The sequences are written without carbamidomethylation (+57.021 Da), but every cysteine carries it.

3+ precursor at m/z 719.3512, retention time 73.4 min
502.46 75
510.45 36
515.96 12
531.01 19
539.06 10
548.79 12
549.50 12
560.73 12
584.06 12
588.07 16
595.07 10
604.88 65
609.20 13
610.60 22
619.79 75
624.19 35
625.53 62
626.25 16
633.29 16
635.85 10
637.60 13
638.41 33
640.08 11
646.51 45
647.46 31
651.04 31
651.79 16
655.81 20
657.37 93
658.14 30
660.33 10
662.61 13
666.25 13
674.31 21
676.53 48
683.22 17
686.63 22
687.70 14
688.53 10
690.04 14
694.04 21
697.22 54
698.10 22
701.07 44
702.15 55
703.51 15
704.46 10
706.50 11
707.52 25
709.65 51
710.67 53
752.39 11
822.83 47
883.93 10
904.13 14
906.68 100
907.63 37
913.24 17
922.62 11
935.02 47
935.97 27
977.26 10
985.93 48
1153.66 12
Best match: not identified

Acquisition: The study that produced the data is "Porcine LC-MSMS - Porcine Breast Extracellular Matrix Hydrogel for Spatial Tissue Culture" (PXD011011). The sample material stems from Sus scrofa domesticus. Experimental condition: material: decellularized breast fatty tissue extracellular matrix. Digestion was done with trypsin. Acquired on LTQ Orbitrap Elite. Fragment tolerance: 0.5 m/z.